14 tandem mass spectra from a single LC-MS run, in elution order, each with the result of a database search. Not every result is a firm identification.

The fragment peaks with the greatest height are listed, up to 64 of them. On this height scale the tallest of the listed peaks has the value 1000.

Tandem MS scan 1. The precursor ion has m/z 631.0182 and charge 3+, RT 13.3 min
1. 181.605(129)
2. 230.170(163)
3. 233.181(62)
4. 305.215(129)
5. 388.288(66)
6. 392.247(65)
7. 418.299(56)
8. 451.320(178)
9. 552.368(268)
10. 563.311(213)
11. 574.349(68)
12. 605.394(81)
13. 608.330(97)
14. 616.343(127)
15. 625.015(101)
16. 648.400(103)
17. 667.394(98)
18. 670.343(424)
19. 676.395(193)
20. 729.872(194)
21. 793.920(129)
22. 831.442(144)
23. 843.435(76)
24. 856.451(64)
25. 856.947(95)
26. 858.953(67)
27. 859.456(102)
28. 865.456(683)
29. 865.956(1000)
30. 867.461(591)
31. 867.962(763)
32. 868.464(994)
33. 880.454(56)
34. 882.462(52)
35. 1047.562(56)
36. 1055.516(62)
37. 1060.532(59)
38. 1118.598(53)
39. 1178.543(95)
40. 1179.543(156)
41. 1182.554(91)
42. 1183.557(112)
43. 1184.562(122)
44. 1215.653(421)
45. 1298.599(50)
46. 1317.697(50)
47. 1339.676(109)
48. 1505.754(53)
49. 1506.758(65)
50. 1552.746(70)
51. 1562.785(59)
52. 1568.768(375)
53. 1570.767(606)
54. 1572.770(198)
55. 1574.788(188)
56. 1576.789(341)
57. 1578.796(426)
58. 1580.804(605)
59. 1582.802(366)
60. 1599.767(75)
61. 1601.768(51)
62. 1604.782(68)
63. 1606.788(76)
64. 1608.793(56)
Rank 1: (+304.21)-SGNIPAGTTVDTK(+304.21) plus a sodium ion in place of a proton (+21.982 Da), site not determined
Confidence: 0.40
Not ruled out: n/a
Annotated peaks: intact tag (305.215) | b1 (392.247) | y1 (451.320) | y2 (552.368) | b3 (563.311) | y9++ (608.330) | p-H2O+++ (625.015) | a4 (648.400) | b4 (676.395) | y7 (1047.562) | y8 (1118.598) | y9 (1215.653) | b11 (1339.676)

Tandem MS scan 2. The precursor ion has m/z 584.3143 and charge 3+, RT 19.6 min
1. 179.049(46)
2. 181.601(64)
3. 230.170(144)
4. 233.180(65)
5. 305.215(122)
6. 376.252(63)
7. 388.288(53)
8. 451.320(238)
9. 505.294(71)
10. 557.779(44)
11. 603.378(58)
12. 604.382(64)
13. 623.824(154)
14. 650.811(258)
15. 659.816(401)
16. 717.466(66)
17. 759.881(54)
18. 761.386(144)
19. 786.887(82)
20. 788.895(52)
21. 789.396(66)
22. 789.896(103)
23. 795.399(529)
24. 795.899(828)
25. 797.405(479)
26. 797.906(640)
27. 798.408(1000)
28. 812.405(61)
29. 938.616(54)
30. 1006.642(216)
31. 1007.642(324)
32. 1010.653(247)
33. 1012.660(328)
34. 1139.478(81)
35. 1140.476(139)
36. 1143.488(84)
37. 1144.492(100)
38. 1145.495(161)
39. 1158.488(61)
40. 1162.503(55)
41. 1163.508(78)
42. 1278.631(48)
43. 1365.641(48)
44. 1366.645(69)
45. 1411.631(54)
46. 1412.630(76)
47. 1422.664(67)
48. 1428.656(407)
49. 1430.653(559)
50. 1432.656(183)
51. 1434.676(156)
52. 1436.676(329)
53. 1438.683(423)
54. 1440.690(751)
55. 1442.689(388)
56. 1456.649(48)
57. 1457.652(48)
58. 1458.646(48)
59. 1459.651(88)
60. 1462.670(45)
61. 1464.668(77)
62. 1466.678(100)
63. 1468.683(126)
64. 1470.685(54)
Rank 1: unknown

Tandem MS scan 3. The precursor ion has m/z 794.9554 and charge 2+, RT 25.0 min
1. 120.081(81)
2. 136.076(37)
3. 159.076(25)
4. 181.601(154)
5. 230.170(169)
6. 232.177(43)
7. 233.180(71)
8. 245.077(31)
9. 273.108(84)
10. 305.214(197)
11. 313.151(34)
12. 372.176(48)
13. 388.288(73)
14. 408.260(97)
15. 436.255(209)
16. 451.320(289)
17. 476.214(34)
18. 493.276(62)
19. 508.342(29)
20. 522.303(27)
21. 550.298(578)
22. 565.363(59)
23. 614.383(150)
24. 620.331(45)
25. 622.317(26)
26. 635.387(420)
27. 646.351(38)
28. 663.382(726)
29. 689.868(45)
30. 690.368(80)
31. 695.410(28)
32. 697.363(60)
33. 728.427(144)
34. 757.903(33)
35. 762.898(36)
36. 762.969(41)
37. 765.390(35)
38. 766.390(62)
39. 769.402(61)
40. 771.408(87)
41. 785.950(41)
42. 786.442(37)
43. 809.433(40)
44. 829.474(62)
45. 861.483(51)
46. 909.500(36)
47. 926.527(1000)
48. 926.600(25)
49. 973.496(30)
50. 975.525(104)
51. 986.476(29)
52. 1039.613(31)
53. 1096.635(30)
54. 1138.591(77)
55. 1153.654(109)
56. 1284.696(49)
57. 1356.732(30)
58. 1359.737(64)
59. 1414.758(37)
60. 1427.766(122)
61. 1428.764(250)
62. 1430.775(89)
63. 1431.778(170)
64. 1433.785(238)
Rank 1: (+304.21)-MGGIPTNYK(+304.21)
Confidence: 0.99
Not ruled out: n/a
Annotated peaks: imm. Y (136.076) | intact tag (305.214) | internal PTN (313.151) | a1 (408.260) | b1 (436.255) | y1 (451.320) | internal PTNY (476.214) | b2 (493.276) | a3 (522.303) | b3 (550.298) | y2 (614.383) | a4 (635.387) | b4 (663.382) | y3 (728.427) | p-H2O++ (785.950) | p-NH3++ (786.442) | y4 (829.474) | b6 (861.483) | y5-NH3 (909.500) | y5 (926.527) | b7 (975.525) | y6 (1039.613) | y7 (1096.635) | b8 (1138.591) | y8 (1153.654)

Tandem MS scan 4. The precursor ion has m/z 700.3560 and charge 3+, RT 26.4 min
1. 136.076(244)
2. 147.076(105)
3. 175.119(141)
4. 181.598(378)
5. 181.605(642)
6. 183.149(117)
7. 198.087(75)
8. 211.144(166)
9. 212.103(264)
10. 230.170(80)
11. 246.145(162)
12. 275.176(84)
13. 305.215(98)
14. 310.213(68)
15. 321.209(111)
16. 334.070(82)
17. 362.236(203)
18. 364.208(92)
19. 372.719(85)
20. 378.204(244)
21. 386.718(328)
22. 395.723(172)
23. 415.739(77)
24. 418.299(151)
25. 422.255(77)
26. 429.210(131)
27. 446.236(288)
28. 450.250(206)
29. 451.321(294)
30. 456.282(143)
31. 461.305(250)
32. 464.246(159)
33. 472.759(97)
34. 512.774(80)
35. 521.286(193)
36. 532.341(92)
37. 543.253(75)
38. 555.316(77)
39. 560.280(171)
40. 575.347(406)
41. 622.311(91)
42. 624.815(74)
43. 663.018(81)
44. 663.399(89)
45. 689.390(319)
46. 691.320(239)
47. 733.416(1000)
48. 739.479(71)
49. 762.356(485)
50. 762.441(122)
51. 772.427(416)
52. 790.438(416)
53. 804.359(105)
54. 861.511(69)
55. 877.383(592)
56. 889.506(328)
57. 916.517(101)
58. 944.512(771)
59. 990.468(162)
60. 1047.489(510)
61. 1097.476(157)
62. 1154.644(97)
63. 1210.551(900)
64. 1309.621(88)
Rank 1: (+304.21)-GVNNTVYGIDAMNPSSR
Confidence: 0.99
Not ruled out: n/a
Annotated peaks: imm. Y (136.076) | y1 (175.119) | internal NP (212.103) | intact tag (305.215) | b1 (362.236) | y4-NH3 (429.210) | y4 (446.236) | b2 (461.305) | y5-NH3 (543.253) | y5 (560.280) | b3 (575.347) | b4 (689.390) | y6 (691.320) | y7 (762.356) | a5 (762.441) | b5-H2O (772.427) | b5 (790.438) | a6 (861.511) | y8 (877.383) | b6 (889.506) | y9 (990.468) | y10 (1047.489) | y11 (1210.551) | y12 (1309.621)

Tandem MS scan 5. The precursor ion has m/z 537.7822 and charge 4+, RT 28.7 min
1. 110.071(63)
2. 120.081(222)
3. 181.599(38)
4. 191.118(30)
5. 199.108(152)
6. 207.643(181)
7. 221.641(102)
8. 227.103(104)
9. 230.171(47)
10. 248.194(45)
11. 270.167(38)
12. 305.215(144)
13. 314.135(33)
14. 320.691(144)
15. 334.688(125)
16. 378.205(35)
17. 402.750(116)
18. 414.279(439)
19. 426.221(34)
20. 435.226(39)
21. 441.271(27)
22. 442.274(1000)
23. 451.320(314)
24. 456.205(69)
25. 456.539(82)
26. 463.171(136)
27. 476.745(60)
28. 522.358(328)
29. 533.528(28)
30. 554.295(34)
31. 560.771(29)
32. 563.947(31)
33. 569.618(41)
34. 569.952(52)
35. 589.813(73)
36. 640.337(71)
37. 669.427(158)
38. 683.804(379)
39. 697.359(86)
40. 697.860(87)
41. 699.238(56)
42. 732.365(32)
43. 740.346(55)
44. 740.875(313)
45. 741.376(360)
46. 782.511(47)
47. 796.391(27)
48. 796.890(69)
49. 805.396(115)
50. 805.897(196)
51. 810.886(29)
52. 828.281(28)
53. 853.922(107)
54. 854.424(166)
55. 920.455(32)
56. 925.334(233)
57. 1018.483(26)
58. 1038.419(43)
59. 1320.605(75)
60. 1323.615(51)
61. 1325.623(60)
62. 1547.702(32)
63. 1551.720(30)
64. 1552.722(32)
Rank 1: (+304.21)-HPESNTAGMDIFAK(+304.21) plus a sodium ion in place of a proton (+21.982 Da), site not determined
Confidence: 0.90
Not ruled out: n/a
Annotated peaks: imm. H (110.071) | imm. F (120.081) | internal PE-CO (199.108) | b1++ (221.641) | internal PE (227.103) | b2++ (270.167) | intact tag (305.215) | internal PES (314.135) | b3++ (334.688) | b4++ (378.205) | a1 (414.279) | b5-H2O++ (426.221) | b5++ (435.226) | b1 (442.274) | y1 (451.320) | b6-H2O++ (476.745) | y2 (522.358) | p-NH3++++ (533.528) | y7++ (554.295) | y8++ (589.813) | y9++ (640.337) | y3 (669.427) | b10++ (683.804) | y10++ (697.359) | y10++ iso1 (697.860) | y11-NH3++ (732.365) | b11++ (740.346) | y11++ (740.875) | y11++ iso1 (741.376) | y4 (782.511) | y12-H2O++ (796.391) | y12-NH3++ (796.890) | y12++ (805.396) | y12++ iso1 (805.897) | y13++ (853.922) | y13++ iso1 (854.424)

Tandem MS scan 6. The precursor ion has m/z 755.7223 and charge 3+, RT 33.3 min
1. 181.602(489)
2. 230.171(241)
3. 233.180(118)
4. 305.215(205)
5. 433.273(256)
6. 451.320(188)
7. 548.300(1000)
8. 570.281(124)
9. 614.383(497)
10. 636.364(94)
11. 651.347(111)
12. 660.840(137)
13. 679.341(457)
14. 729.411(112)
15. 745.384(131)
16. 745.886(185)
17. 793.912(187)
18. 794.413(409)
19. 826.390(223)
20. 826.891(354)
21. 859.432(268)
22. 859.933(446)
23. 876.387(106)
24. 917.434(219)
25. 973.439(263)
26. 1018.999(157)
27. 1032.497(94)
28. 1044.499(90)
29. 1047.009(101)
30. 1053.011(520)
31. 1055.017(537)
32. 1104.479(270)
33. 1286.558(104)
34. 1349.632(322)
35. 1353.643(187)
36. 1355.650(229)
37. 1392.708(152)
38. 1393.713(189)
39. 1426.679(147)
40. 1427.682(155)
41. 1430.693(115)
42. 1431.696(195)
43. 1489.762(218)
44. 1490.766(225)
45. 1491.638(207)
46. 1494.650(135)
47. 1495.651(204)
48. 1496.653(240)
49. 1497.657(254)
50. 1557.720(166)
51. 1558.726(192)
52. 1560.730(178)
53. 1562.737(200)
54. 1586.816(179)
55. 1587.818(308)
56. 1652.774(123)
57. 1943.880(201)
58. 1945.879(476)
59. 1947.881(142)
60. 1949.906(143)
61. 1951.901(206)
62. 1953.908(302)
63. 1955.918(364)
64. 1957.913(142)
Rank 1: (+304.21)-QDMPPPGGYGPIDYK(+304.21) with a sodium ion in place of a proton (+21.982 Da) (unlocalised)
Confidence: 0.90
Not ruled out: n/a
Annotated peaks: intact tag (305.215) | b1 (433.273) | y1 (451.320) | b2 (548.300) | y2 (614.383) | a3 (651.347) | b3 (679.341) | y11++ (745.384) | y11++ iso1 (745.886) | y12++ (793.912) | y13++ (859.432) | y13++ iso1 (859.933) | y10 (1392.708) | y10 iso1 (1393.713) | y11 (1489.762) | y11 iso1 (1490.766) | y12 (1586.816) | y12 iso1 (1587.818)

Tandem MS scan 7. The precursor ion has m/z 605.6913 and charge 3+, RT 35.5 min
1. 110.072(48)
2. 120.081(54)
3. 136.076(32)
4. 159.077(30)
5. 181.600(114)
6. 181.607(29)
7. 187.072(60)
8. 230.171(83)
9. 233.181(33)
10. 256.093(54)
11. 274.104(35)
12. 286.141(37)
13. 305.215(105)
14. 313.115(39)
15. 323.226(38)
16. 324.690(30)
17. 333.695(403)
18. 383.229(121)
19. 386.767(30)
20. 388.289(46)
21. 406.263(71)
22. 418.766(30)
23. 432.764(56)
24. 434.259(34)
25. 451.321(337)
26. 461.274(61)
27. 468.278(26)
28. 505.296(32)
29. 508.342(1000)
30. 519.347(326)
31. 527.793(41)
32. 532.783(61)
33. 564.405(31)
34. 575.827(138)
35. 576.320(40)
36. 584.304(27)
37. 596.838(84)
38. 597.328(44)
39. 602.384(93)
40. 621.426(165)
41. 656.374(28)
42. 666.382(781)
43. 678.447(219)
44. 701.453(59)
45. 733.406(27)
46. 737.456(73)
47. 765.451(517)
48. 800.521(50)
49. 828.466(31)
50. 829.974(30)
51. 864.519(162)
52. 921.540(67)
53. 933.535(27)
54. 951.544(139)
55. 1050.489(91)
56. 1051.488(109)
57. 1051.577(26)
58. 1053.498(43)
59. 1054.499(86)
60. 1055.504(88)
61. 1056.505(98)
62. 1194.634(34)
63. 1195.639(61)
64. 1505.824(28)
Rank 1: (+304.21)-TLM(+15.99)VVGESGLGK(+304.21)
Confidence: 0.99
Not ruled out: n/a
Annotated peaks: internal GE-CO (159.077) | internal GE (187.072) | internal GES-H2O (256.093) | internal GES (274.104) | internal VGE (286.141) | intact tag (305.215) | b1 (406.263) | y1 (451.321) | y2 (508.342) | b2 (519.347) | b3-CH4SO (602.384) | y3 (621.426) | b3 (666.382) | y4 (678.447) | b4-CH4SO (701.453) | a4 (737.456) | b4 (765.451) | b5-CH4SO (800.521) | b5 (864.519) | b6 (921.540) | y7-H2O (933.535) | y7 (951.544) | b9 (1194.634)

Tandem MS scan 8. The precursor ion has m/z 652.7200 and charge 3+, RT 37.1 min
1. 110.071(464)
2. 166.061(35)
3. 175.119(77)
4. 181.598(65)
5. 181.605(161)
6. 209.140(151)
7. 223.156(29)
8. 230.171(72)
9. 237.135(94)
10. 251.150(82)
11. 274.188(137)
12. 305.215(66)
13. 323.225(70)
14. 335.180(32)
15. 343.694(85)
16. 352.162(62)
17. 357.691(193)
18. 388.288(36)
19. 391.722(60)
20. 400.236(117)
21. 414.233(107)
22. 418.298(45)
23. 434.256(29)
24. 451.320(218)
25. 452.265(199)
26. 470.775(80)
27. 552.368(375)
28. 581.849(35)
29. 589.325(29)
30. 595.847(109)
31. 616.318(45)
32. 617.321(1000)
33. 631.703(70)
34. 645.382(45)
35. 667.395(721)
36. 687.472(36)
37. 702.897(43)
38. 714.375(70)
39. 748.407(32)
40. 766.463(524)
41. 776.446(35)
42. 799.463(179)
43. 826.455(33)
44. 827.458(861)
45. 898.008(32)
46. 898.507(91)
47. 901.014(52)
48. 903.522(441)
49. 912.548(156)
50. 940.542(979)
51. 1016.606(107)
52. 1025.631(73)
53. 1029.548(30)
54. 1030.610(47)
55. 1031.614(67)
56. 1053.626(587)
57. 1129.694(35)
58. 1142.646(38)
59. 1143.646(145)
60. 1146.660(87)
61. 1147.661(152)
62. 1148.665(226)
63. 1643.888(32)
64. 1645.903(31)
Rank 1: (+304.21)-QSN(-17.03)PLLIHVDTK(+304.21)
Confidence: 0.50
Not ruled out: (+304.21)-Q(-17.03)SNPLLIHVDTK(+304.21), 0.25
Too few site-determining ions to place the modification firmly.
Annotated peaks, assuming the first: imm. H (110.071) | internal HV-CO (209.140) | internal IH-CO (223.156) | internal HV (237.135) | internal IH (251.150) | intact tag (305.215) | internal HVD (352.162) | y1 (451.320) | y5++ (452.265) | y2 (552.368) | a3 (589.325) | b8++ (595.847) | b3 (617.321) | b9++ (645.382) | y3 (667.395) | b10++ (702.897) | b4 (714.375) | y4 (766.463) | a5 (799.463) | b5 (827.458) | y5 (903.522) | a6 (912.548) | b6 (940.542) | y6 (1016.606) | a7 (1025.631) | b7 (1053.626) | y7 (1129.694)

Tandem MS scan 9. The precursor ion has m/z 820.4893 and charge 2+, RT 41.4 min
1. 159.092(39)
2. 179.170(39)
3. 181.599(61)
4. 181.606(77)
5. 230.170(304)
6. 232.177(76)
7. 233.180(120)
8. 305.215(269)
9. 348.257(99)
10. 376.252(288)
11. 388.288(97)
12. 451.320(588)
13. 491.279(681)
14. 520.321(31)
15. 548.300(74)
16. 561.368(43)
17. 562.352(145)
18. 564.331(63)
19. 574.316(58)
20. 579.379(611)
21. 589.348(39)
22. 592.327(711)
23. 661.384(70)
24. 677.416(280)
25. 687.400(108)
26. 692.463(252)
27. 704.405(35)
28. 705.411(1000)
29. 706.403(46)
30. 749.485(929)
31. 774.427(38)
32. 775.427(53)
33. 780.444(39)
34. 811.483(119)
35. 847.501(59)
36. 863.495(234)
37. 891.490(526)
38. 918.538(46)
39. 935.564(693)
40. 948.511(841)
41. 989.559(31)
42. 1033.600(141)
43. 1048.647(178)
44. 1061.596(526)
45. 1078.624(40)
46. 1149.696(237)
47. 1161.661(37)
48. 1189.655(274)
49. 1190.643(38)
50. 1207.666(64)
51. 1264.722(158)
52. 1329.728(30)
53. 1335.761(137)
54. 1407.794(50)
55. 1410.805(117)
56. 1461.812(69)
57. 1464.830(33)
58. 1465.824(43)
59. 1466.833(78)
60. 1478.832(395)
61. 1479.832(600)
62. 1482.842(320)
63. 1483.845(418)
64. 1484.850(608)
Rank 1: (+304.21)-ADTLWGIQK(+304.21)
Confidence: 0.99
Not ruled out: n/a
Annotated peaks: imm. W (159.092) | intact tag (305.215) | a1 (348.257) | b1 (376.252) | y1 (451.320) | b2 (491.279) | y2-H2O (561.368) | y2-NH3 (562.352) | a3 (564.331) | b3-H2O (574.316) | y2 (579.379) | b3 (592.327) | a4 (677.416) | b4-H2O (687.400) | y3 (692.463) | b4 (705.411) | y4 (749.485) | p-H2O++ (811.483) | a5 (863.495) | b5 (891.490) | y5-NH3 (918.538) | y5 (935.564) | b6 (948.511) | a7 (1033.600) | y6 (1048.647) | b7 (1061.596) | y7 (1149.696) | a8 (1161.661) | b8 (1189.655) | y8 (1264.722)

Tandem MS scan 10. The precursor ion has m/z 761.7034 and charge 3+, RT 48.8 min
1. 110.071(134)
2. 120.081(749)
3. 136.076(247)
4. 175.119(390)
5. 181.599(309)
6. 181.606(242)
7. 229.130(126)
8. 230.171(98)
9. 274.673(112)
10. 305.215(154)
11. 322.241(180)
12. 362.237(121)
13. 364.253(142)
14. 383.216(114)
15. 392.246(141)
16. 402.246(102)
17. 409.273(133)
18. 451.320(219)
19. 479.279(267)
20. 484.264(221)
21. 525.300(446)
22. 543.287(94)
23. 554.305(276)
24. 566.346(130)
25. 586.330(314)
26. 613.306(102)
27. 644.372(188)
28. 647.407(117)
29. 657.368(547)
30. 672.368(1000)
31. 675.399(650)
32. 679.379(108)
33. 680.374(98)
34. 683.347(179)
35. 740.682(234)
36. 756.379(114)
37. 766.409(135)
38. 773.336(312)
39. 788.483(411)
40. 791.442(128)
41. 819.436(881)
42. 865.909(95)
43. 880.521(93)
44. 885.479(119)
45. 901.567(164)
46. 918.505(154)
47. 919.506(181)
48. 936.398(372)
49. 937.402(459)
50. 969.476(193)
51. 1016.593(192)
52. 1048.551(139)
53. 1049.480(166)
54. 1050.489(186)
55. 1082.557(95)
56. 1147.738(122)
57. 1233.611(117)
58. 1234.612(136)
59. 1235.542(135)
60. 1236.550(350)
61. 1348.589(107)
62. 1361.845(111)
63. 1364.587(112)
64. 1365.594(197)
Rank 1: (+304.21)-GYFFVEGELYC(+57.02)ETHAR selected as M+1
Confidence: 0.99
Not ruled out: n/a
Annotated peaks: imm. H (110.071) | imm. F (120.081) | imm. Y (136.076) | y1 (175.119) | y2-NH3 (229.130) | intact tag (305.215) | b1 (362.237) | y3 (383.216) | y4 (484.264) | b2 (525.300) | y5 (613.306) | a3 (644.372) | b3 (672.368) | y6 (773.336) | a4 (791.442) | b4 (819.436) | b5 (918.505) | b5 iso1 (919.506) | y7 (936.398) | y7 iso1 (937.402) | y8 (1049.480) | y8 iso1 (1050.489) | b8 (1233.611) | b8 iso1 (1234.612) | y10 (1235.542) | y10 iso1 (1236.550) | y11 (1364.587) | y11 iso1 (1365.594)

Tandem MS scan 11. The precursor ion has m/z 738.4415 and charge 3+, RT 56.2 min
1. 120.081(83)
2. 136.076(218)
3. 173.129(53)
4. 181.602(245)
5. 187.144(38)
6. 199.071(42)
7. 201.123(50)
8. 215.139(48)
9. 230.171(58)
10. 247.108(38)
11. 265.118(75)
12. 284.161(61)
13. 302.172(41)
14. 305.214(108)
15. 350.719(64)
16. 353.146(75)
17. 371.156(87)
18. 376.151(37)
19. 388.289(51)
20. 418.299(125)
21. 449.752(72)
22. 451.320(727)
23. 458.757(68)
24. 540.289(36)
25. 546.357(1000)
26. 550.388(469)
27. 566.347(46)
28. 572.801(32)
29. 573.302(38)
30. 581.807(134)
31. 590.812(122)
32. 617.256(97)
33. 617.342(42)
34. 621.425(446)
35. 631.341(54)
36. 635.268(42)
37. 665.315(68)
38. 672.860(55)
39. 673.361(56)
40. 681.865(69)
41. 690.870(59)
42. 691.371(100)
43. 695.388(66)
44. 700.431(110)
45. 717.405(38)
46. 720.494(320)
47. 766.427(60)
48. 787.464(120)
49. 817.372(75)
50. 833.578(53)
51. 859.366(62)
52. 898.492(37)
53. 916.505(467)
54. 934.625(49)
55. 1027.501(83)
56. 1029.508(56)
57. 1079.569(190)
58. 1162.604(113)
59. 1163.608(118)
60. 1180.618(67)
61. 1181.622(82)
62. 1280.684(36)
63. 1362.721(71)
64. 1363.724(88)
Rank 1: (+304.21)-LQPGSEYTVTLVAVK(+304.21)
Confidence: 0.99
Not ruled out: n/a
Annotated peaks: imm. Y (136.076) | internal TV-CO (173.129) | internal TL-CO (187.144) | internal TV (201.123) | internal TL (215.139) | internal YT-H2O (247.108) | internal YT (265.118) | internal TVT-H2O (284.161) | internal TVT (302.172) | intact tag (305.214) | internal PGSE (371.156) | b1 (418.299) | y1 (451.320) | b2 (546.357) | y2 (550.388) | y3 (621.425) | internal PGSEYT (635.268) | b4 (700.431) | y4 (720.494) | b5 (787.464) | y5 (833.578) | b6 (916.505) | y6 (934.625) | b7 (1079.569) | b8-H2O (1162.604) | b8-H2O iso1 (1163.608) | b8 (1180.618) | b8 iso1 (1181.622) | b10-H2O (1362.721) | b10-H2O iso1 (1363.724)

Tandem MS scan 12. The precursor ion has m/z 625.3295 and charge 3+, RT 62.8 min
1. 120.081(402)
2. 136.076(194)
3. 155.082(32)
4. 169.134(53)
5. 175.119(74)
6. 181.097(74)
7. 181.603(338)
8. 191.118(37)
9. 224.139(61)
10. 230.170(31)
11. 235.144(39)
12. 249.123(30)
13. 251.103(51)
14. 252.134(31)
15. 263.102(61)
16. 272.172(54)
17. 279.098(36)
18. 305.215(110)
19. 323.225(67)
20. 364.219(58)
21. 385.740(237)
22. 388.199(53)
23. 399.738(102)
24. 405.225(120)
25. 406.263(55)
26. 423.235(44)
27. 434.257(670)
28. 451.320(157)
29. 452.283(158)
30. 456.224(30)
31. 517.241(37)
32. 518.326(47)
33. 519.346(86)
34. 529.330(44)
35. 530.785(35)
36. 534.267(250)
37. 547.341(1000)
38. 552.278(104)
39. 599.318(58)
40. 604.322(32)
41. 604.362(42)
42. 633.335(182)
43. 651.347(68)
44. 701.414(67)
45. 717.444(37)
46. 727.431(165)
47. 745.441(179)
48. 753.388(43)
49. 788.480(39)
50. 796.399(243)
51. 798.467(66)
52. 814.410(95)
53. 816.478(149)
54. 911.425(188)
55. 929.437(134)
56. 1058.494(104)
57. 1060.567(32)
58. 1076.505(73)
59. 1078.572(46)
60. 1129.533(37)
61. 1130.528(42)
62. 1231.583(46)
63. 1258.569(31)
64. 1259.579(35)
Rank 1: unassigned

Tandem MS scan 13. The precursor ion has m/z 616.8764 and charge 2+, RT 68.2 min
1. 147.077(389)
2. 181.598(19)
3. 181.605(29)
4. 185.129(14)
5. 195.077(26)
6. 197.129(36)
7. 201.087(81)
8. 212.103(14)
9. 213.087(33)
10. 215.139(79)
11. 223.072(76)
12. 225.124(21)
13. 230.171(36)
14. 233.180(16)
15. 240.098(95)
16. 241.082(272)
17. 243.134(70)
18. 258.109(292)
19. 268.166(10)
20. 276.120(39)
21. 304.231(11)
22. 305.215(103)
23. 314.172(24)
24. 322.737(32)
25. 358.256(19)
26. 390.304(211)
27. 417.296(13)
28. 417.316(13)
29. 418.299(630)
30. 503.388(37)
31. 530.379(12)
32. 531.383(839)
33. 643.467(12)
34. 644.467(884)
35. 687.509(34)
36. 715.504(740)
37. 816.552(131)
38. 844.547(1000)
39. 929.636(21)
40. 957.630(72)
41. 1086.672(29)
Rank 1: (+304.21)-ILLAELEQ
Confidence: 0.99
Not ruled out: n/a
Annotated peaks: y1 (147.077) | internal LA (185.129) | internal AE (201.087) | internal EL-CO (215.139) | internal EL-H2O (225.124) | internal EL (243.134) | y2-H2O (258.109) | y2 (276.120) | intact tag (305.215) | internal LAE (314.172) | a1 (390.304) | b1 (418.299) | a2 (503.388) | b2 (531.383) | b3 (644.467) | a4 (687.509) | b4 (715.504) | a5 (816.552) | b5 (844.547) | a6 (929.636) | b6 (957.630) | b7 (1086.672)

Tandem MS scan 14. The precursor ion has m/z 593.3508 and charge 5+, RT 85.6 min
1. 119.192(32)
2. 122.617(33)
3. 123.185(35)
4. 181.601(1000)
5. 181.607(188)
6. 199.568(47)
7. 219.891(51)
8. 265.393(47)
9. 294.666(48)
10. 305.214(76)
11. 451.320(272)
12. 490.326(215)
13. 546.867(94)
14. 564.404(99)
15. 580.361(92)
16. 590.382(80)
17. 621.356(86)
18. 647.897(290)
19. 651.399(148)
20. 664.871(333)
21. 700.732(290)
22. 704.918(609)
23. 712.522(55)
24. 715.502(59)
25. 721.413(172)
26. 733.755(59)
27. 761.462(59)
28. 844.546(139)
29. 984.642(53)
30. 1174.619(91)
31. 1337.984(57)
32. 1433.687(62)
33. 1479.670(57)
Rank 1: (+304.21)-K(+304.21)LELSDNIISGGLEVLAEK(+304.21), carrying a sodium ion in place of a proton (+21.982 Da) at an undetermined site
Confidence: 0.90
Not ruled out: n/a
Annotated peaks: intact tag (305.214) | y1 (451.320) | b3++ (490.326) | b4++ (546.867) | y2 (580.361) | b5++ (590.382) | y9++ (621.356) | b6++ (647.897) | y3 (651.399) | y10++ (664.871) | b7++ (704.918) | y11++ (721.413) | b8++ (761.462)

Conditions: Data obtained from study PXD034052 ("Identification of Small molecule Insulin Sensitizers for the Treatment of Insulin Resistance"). The sample is from Mus musculus. Protein cleavage by trypsin. Spectra from Orbitrap Eclipse, fragmentation method HCD.